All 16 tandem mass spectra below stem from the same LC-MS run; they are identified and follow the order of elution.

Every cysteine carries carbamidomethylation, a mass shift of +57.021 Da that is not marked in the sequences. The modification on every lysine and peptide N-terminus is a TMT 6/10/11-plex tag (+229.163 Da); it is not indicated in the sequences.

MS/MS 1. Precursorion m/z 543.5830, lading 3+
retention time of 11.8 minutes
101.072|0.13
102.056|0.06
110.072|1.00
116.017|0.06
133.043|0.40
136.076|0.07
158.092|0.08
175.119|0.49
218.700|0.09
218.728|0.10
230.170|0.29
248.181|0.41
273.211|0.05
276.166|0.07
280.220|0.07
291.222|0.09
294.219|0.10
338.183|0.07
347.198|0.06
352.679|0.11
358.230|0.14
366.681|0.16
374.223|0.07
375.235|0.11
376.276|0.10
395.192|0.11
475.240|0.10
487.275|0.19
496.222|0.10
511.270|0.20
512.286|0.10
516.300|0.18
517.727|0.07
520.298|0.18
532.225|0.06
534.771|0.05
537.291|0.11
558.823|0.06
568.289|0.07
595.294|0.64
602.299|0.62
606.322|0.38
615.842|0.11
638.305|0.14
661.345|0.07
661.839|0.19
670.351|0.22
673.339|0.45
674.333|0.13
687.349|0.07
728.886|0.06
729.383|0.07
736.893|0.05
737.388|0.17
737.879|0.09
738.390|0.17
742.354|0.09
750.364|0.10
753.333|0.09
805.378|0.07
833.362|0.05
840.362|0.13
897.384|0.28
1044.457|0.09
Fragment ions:
175.119,y1+ +R
338.183,y2+ +Y
475.240,y3+ +H
638.305,y4+ +Y
753.333,y5+ +D
840.362,y6+ +S
897.384,y7+ +G
517.727,y8++ +H
595.294,b3+ +YSD
366.681,b4++ +H
395.192,b5++ +G
496.222,b7++ +SD
158.092,y1-NH3+
110.072,Imm-H
136.076,Imm-Y
230.170,intact tag
Suggested sequence: YSDHGSDYHYR (confidence 99%)
Elemental formula: C69[13C]4H98N19[15N]O23
Theoretical neutral mass: 1627.7218 Da
Backbone bonds with an ion: 8 of 10

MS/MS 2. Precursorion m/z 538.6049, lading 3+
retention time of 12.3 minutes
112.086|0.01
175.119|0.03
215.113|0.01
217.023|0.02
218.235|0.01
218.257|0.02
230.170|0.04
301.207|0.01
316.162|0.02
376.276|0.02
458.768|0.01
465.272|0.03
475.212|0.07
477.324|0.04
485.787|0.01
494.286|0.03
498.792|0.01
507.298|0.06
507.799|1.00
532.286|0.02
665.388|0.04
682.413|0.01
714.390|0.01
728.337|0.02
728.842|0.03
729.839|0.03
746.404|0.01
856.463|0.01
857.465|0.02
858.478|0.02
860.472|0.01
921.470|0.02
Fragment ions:
376.276,y1+ +K
477.324,y2+ +T
665.388,y4+ +GM
475.212,b5++
112.086,Imm-R-NH3
230.170,intact tag
Suggested sequence: RCCQDGMTK (confidence 90%)
Elemental formula: C58[13C]8H114N18[15N]2O20S3
Theoretical neutral mass: 1612.7889 Da
Backbone bonds with an ion: 3 of 8

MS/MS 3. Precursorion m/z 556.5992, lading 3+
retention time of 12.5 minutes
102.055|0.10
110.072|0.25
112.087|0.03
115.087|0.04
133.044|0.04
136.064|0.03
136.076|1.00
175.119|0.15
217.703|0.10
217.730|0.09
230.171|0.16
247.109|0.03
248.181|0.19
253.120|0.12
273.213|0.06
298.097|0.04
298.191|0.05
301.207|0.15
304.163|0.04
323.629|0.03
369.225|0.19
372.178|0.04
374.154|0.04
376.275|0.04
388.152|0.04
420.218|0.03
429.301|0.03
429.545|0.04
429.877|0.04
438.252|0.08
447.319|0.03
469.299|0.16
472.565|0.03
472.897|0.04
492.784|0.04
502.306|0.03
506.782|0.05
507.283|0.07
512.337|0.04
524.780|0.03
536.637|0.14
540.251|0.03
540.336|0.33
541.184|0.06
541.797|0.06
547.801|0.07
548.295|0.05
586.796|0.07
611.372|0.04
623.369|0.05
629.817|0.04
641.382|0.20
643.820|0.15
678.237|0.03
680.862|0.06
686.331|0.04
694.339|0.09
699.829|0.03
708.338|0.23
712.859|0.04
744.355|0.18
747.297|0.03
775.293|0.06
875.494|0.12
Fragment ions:
253.120,y2+ +YA
301.207,b1+ +A
469.299,b3+ +PA
540.336,b4+ +A
641.382,b5+ +T
875.494,b7+ +PH
438.252,b7++
506.782,b8++ +H
586.796,b9++ +C
643.820,b10++ +N
708.338,b11++ +E
775.293,y6-H2O+
623.369,b5-H2O+
699.829,b11-NH3++
273.213,a1+
512.337,a4+
298.097,internal-HC
372.178,internal-PHH
541.184,internal-HCNE
102.055,Imm-E
110.072,Imm-H
133.044,Imm-C(cam)
136.076,Imm-Y
230.171,intact tag
Suggested sequence: APAATPHHCNEYA (confidence 99%)
Elemental formula: C69[13C]4H107N20[15N]O22S
Theoretical neutral mass: 1666.7725 Da
Backbone bonds with an ion: 9 of 12

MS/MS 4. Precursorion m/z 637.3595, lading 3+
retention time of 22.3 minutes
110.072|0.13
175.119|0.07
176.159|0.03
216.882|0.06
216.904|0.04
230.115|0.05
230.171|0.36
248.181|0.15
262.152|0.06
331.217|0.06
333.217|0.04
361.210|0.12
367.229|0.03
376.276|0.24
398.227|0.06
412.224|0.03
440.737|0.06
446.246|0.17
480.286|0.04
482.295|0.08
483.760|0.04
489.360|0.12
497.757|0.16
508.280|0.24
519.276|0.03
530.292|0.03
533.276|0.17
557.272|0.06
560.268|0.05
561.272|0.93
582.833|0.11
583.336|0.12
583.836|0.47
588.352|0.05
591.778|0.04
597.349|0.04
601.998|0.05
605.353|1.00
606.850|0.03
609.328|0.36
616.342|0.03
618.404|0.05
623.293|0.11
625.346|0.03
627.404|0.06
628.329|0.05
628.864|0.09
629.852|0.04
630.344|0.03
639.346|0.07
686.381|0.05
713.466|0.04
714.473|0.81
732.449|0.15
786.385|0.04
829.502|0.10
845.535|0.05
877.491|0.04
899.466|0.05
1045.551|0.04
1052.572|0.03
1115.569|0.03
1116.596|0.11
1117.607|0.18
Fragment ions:
376.276,y1+ +K
489.360,y2+ +L
618.404,y3+ +E
732.449,y4+ +N
845.535,y5+ +I
367.229,b1+ +H
530.292,b2+ +Y
686.381,b4+ +VG
412.224,b5++ +H
440.737,b6++ +G
497.757,b7++ +N
533.276,b8++ +A
110.072,Imm-H
230.171,intact tag
Suggested sequence: HYVGHGNAINELK (confidence 99%)
Elemental formula: C80[13C]8H138N22[15N]2O23
Theoretical neutral mass: 1909.0576 Da
Backbone bonds with an ion: 11 of 12
Probably co-isolated: TDDPQLK [z=2] - b2+ 446.246, b3+ 561.272, y4+ 714.473, b5+ 786.385, y5+ 829.502, b6+ 899.466

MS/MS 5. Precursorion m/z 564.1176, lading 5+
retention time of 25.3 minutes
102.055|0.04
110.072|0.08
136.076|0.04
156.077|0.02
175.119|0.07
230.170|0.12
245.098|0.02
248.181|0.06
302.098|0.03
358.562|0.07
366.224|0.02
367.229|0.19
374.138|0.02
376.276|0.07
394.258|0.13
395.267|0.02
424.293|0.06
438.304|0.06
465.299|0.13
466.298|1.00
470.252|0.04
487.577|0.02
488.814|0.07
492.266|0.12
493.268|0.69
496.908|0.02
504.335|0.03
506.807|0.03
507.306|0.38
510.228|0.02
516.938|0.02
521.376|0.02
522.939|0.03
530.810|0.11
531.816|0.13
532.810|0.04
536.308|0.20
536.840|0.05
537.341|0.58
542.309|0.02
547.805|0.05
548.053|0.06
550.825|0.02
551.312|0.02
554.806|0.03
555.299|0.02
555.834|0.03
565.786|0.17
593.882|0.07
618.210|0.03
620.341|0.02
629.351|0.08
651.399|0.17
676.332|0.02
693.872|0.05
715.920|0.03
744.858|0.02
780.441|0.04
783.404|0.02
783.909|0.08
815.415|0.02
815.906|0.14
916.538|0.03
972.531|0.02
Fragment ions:
376.276,y1+ +K
424.293,y3++ +NK
488.814,y4++ +E
537.341,y5++ +P
358.562,y5+++
593.882,y6++ +L
651.399,y7++ +D
715.920,y8++ +E
780.441,y9++ +E
394.258,b3++ +EAK
507.306,b5++ +PE
555.834,b6++ +P
629.351,b7++ +M[+15.9949]
693.872,b8++ +E
815.906,b10++ +ED
620.341,b7-H2O++
374.138,internal-EPM[+15.9949]
618.210,internal-PM[+15.9949]EED
102.055,Imm-E
230.170,intact tag
Suggested sequence: EAKPEPM[+15.9949]EEDLPENKK (confidence 99%)
Elemental formula: C112[13C]16H210N24[15N]4O39S
Theoretical neutral mass: 2815.5449 Da
Backbone bonds with an ion: 11 of 15

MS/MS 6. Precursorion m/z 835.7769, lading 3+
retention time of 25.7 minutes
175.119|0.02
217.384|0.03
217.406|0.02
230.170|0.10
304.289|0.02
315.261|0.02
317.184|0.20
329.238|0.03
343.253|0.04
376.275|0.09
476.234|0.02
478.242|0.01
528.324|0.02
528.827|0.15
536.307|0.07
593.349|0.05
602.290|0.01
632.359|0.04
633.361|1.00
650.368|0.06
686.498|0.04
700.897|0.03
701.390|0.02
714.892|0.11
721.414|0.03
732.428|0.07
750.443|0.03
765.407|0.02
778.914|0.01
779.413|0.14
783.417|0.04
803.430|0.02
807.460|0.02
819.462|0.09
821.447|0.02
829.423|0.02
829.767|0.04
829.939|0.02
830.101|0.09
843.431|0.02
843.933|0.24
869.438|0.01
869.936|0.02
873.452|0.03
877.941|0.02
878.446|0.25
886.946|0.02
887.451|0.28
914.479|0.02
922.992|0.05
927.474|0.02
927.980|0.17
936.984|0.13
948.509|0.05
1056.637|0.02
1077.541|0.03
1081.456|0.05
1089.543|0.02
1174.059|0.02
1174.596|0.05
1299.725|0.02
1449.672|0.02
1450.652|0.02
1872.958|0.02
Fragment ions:
376.275,y1+ +K
536.307,y2+ +C
633.361,y3+ +P
317.184,y3++
732.428,y4+ +V
819.462,y5+ +S
948.509,y6+ +E
1077.541,y7+ +E
1449.672,y10+ +ENE
329.238,b1+ +V
686.498,b2+ +K
1056.637,b6+
528.827,b6++
593.349,b7++ +E
1299.725,b8+ +N
650.368,b8++
714.892,b9++ +E
779.413,b10++ +E
843.933,b11++ +E
887.451,b12++ +S
1872.958,b13+ +V
936.984,b13++
878.446,b12-H2O++
927.980,b13-H2O++
829.767,precursor-H2O+++
830.101,precursor-NH3+++
230.170,intact tag
Suggested sequence: VKPTGDENEEESVPCK (confidence 99%)
Elemental formula: C98[13C]12H180N23[15N]3O37S
Theoretical neutral mass: 2504.3037 Da
Backbone bonds with an ion: 12 of 15

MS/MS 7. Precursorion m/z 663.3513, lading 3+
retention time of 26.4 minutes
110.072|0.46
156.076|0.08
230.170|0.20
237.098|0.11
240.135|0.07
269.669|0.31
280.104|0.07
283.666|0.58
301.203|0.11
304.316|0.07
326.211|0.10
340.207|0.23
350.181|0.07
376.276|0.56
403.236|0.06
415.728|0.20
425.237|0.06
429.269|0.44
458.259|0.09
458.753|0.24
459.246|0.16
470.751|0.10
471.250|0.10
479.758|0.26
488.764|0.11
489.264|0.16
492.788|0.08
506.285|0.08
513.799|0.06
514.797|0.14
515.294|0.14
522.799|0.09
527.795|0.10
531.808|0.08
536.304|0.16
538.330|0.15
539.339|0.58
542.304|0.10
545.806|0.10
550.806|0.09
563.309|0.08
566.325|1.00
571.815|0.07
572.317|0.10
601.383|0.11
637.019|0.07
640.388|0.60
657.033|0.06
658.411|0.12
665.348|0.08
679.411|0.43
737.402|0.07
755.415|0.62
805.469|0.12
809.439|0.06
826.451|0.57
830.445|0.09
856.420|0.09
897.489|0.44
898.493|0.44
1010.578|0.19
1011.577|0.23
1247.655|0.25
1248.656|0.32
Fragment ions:
376.276,y1+ +K
601.383,y3+ +PQ
301.203,y3++
658.411,y4+ +G
805.469,y5+ +F
403.236,y5++
856.420,b5+
110.072,Imm-H
230.170,intact tag
Suggested sequence: HFNNNPETFGPQK (confidence 90%)
Elemental formula: C84[13C]8H136N22[15N]2O25
Theoretical neutral mass: 1987.0318 Da
Backbone bonds with an ion: 5 of 12

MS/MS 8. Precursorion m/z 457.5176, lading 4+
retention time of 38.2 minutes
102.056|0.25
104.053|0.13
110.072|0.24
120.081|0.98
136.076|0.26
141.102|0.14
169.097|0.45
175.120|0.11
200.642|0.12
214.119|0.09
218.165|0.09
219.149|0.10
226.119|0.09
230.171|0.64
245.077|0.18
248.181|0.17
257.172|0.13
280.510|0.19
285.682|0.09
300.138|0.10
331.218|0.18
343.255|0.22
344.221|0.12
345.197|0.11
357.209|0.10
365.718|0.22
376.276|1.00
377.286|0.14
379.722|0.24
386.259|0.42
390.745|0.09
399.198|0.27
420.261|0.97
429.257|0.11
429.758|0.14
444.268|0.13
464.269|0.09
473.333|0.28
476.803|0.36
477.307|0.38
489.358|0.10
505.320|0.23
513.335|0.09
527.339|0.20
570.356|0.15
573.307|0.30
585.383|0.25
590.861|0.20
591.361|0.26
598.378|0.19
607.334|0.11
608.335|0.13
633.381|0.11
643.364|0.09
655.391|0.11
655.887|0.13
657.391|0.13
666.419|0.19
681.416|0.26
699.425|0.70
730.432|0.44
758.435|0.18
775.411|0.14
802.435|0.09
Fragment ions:
376.276,y1+ +K
505.320,y2+ +E
633.381,y3+ +Q
730.432,y4+ +P
365.718,y4++
331.218,b1+ +T
527.339,b3+ +PV
598.378,b4+ +A
699.425,b5+ +T
357.209,y4-NH3++
681.416,b5-H2O+
300.138,internal-PAM
102.056,Imm-E
104.053,Imm-M
230.171,intact tag
Suggested sequence: TPVATVPAMPQEK (confidence 99%)
Elemental formula: C76[13C]8H141N17[15N]2O23S
Theoretical neutral mass: 1826.0378 Da
Backbone bonds with an ion: 8 of 12

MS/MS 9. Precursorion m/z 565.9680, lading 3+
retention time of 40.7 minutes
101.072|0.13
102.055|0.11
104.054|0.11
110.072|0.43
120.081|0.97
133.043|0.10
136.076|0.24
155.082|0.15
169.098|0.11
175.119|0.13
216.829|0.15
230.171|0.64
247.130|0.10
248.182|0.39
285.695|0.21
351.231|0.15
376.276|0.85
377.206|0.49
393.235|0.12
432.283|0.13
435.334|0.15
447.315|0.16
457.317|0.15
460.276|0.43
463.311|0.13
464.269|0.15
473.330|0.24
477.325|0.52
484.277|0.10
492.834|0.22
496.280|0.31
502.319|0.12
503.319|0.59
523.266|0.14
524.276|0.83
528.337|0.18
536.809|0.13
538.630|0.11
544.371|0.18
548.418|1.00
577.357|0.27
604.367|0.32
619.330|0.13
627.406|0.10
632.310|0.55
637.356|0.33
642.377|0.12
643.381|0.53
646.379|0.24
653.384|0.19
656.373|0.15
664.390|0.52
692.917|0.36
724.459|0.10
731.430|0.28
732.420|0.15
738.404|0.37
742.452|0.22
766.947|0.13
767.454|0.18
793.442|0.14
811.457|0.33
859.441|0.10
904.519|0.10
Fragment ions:
376.276,y1+ +K
477.325,y2+ +T
637.356,y3+ +C
738.404,y4+ +T
393.235,b1+ +Y
464.269,b2+ +A
577.357,b3+ +L
664.390,b4+ +S
811.457,b5+ +F
646.379,b4-H2O+
793.442,b5-H2O+
104.054,Imm-M
120.081,Imm-F
133.043,Imm-C(cam)
136.076,Imm-Y
230.171,intact tag
Suggested sequence: YALSFM[+15.9949]TCTK (confidence 99%)
Elemental formula: C70[13C]8H124N14[15N]2O21S2
Theoretical neutral mass: 1694.8777 Da
Backbone bonds with an ion: 9 of 9

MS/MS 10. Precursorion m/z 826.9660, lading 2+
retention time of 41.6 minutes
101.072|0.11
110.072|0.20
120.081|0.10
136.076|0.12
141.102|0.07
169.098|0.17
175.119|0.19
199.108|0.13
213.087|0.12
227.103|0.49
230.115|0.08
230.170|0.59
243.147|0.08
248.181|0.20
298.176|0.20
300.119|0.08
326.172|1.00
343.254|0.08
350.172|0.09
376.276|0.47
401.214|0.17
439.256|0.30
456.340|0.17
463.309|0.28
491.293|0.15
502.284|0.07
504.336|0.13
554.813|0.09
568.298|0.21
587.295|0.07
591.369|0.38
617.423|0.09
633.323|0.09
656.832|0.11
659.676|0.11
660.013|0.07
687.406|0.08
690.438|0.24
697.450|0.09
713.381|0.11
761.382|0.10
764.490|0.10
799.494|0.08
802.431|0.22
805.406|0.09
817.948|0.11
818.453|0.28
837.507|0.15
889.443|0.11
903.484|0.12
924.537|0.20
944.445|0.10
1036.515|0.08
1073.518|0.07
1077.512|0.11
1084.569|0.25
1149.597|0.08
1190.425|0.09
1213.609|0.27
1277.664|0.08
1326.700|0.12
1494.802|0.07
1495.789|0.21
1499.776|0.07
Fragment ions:
376.276,y1+ +K
504.336,y2+ +Q
617.423,y3+ +L
764.490,y4+ +F
502.284,b3+ +GNT
633.323,b4+ +M
761.382,b5+ +Q
889.443,b6+ +Q
1036.515,b7+ +F
1149.597,b8+ +L
1277.664,b9+ +Q
817.948,precursor-H2O++
818.453,precursor-NH3++
101.072,Imm-Q
120.081,Imm-F
230.170,intact tag
Suggested sequence: GNTMQQFLQK (confidence 99%)
Elemental formula: C67[13C]8H123N17[15N]2O20S
Theoretical neutral mass: 1651.9122 Da
Backbone bonds with an ion: 7 of 9

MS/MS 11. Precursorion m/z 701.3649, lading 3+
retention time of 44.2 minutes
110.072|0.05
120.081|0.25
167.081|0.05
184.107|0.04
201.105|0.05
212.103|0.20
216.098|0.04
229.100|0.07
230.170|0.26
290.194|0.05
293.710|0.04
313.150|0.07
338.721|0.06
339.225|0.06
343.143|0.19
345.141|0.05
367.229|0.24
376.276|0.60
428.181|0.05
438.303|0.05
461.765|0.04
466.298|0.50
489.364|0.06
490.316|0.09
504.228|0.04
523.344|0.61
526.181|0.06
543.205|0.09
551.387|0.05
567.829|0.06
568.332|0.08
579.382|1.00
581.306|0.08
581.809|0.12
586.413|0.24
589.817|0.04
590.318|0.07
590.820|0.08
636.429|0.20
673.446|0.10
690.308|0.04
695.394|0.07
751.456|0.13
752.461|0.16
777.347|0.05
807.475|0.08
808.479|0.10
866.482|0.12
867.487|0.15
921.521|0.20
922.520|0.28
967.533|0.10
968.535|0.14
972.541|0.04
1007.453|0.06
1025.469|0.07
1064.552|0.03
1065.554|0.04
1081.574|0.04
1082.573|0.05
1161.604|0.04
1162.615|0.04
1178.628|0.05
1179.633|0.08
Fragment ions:
376.276,y1+ +K
489.364,y2+ +L
586.413,y3+ +P
293.710,y3++
673.446,y4+ +S
690.308,b4+
777.347,b5+ +S
1025.469,b7+ +FT
1007.453,b7-H2O+
120.081,Imm-F
230.170,intact tag
Suggested sequence: ESEDSFTFEQSPLK (confidence 99%)
Elemental formula: C88[13C]8H146N18[15N]2O32
Theoretical neutral mass: 2101.0621 Da
Backbone bonds with an ion: 7 of 13
Probably co-isolated: HVIPMNPNTDDLFK [z=3] - b2+ 466.298, y2+ 523.344, b3+ 579.382, y3+ 636.429, y4+ 751.456, b5+ 807.475, y5+ 866.482, b6+ 921.521, y6+ 967.533, y7+ 1081.574, y8+ 1178.628

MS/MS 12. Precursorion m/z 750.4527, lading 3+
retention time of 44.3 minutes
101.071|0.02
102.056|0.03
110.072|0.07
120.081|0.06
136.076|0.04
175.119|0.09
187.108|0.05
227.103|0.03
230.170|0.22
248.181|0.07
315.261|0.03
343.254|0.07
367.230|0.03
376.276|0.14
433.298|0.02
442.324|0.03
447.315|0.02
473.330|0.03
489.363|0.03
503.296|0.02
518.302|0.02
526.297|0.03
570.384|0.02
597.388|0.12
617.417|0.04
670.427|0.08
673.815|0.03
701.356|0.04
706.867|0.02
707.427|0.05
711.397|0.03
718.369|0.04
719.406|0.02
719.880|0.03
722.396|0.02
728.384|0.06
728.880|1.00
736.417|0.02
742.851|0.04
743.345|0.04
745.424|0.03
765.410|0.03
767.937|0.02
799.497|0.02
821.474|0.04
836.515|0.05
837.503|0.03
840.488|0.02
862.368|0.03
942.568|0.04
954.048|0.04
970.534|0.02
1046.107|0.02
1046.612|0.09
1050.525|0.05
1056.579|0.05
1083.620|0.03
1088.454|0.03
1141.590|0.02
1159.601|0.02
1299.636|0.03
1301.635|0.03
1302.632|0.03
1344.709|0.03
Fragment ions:
376.276,y1+ +K
489.363,y2+ +L
836.515,y5+ +PYS
597.388,y6++ +K
840.488,y10++
954.048,y12++ +VQ
343.254,b1+ +I
442.324,b2+ +V
570.384,b3+ +Q
1056.579,b7+
707.427,b8++ +K
315.261,a1+
101.071,Imm-Q
102.056,Imm-E
136.076,Imm-Y
230.170,intact tag
Suggested sequence: IVQIEEDKPYSLK (confidence 99%)
Elemental formula: C95[13C]12H176N19[15N]3O29
Theoretical neutral mass: 2248.3287 Da
Backbone bonds with an ion: 7 of 12

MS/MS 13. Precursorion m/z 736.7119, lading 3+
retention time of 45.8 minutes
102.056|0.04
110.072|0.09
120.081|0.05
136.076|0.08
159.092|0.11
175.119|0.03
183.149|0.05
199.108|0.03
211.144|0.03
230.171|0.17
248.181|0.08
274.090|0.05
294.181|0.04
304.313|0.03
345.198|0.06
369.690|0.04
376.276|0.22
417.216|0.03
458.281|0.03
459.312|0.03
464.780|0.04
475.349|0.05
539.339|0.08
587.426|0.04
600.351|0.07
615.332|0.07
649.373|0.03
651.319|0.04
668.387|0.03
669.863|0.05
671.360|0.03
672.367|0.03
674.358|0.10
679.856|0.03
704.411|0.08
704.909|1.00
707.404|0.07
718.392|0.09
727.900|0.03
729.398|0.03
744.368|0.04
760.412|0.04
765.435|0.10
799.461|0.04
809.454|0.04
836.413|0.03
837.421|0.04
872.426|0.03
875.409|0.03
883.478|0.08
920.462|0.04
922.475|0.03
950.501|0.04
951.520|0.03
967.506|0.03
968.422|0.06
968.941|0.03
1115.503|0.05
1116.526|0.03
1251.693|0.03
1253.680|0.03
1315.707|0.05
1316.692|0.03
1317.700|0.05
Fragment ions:
175.119,y1+ +R
600.351,y5+
883.478,y7+ +PW
671.360,b4+
1115.503,b8+
102.056,Imm-E
159.092,Imm-W
230.171,intact tag
Suggested sequence: SPEQEADEPIPWPSIQR (confidence 90%)
Elemental formula: C95[13C]4H151N24[15N]O32
Theoretical neutral mass: 2207.1062 Da
Backbone bonds with an ion: 5 of 16

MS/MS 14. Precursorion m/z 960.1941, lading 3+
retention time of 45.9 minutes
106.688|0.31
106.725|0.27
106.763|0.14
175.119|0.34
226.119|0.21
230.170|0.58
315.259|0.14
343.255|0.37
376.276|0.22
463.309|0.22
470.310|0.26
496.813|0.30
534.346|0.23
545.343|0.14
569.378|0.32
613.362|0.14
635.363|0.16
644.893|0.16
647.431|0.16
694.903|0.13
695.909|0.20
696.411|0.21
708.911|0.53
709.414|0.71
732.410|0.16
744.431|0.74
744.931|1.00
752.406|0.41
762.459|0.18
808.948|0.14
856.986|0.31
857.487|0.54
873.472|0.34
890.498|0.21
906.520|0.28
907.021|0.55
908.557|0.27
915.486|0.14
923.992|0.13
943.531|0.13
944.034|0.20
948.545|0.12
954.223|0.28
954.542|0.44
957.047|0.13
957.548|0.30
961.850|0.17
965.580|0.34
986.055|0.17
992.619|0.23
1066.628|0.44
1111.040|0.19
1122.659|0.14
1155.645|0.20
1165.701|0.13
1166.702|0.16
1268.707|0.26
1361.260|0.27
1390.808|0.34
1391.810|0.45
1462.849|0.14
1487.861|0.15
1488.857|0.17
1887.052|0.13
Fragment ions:
376.276,y1+ +K
463.309,y2+ +S
534.346,y3+ +A
647.431,y4+ +L
762.459,y5+ +D
613.362,b6++
752.406,b8++ +YD
808.948,b9++ +L
873.472,b10++ +E
923.992,b11++ +T
915.486,b11-NH3++
230.170,intact tag
Suggested sequence: KHELMQYDLETAAQDLASK (confidence 99%)
Elemental formula: C118[13C]12H211N28[15N]3O39S
Theoretical neutral mass: 2877.5515 Da
Backbone bonds with an ion: 10 of 18

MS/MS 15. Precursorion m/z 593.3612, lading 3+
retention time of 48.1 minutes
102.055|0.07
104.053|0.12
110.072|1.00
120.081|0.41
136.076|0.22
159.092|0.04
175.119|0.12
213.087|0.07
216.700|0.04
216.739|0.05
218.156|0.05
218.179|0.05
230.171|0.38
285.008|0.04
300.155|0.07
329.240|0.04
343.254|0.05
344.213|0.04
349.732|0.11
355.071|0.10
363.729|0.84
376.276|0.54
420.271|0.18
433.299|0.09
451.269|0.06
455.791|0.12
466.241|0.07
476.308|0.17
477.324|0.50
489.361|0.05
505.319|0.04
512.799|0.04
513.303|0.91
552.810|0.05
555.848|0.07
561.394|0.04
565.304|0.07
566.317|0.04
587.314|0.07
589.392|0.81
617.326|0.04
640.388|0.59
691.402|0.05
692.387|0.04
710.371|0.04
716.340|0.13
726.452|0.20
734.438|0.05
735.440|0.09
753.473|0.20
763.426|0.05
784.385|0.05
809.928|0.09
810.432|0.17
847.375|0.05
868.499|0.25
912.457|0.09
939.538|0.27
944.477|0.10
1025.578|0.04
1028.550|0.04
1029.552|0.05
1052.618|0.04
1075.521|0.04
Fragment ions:
376.276,y1+ +K
477.324,y2+ +T
640.388,y3+ +Y
753.473,y4+ +I
868.499,y5+ +D
939.538,y6+ +A
1052.618,y7+ +L
329.240,b1+ +V
476.308,b2+ +F
589.392,b3+ +L
726.452,b4+ +H
363.729,b4++
420.271,b5++ +L
455.791,b6++ +A
513.303,b7++ +D
561.394,a3+
300.155,internal-LAD
110.072,Imm-H
120.081,Imm-F
136.076,Imm-Y
230.171,intact tag
Suggested sequence: VFLHLADIYTK (confidence 99%)
Elemental formula: C80[13C]8H138N16[15N]2O20
Theoretical neutral mass: 1777.0544 Da
Backbone bonds with an ion: 10 of 10

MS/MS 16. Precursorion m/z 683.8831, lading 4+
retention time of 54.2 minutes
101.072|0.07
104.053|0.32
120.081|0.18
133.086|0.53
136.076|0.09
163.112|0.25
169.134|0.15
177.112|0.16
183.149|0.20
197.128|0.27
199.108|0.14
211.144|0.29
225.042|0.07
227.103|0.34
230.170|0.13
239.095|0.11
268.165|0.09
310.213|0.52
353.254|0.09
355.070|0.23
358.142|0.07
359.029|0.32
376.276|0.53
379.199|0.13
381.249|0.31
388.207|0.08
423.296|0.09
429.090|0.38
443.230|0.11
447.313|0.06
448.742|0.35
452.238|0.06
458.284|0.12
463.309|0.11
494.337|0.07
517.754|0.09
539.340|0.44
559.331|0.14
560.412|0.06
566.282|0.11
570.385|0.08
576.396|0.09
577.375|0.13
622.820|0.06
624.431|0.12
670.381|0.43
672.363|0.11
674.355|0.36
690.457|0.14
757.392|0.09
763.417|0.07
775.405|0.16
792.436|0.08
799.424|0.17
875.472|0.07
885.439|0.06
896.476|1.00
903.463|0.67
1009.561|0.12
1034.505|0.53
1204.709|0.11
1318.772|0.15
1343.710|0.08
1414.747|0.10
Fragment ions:
376.276,y1+ +K
539.340,y2+ +Y
670.381,y3+ +M
799.424,y4+ +E
896.476,y5+ +P
448.742,y5++
1009.561,y6+ +L
1318.772,y9+ +PVI
458.284,b2+ +EV
559.331,b3+ +T
674.355,b4+ +D
775.405,b5+ +T
903.463,b6+ +Q
1034.505,b7+ +M
1343.710,b10+ +PLV
1414.747,b11+ +A
757.392,b5-H2O+
875.472,a6+
169.134,internal-PV-CO
183.149,internal-PL-CO
197.128,internal-PV
199.108,internal-PE-CO
211.144,internal-PL
227.103,internal-PE
268.165,internal-VAP
310.213,internal-PLV
358.142,internal-PEM
381.249,internal-PLVA
423.296,internal-PVIL
577.375,internal-PLVAPV
101.072,Imm-Q
104.053,Imm-M
136.076,Imm-Y
230.170,intact tag
Suggested sequence: EVTDTQMPLVAPVILPEMYK (confidence 99%)
Elemental formula: C119[13C]8H208N24[15N]2O35S2
Theoretical neutral mass: 2731.4946 Da
Backbone bonds with an ion: 14 of 19

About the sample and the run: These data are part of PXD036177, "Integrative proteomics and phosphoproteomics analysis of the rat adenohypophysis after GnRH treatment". Material from Rattus norvegicus was analysed. Experimental condition: material: adenohypophysis; multiplexed conditions: negative control and GnRH (gonadorelin) treated. The sample was digested using trypsin. MS/MS on Q Exactive HF, fragmentation by HCD.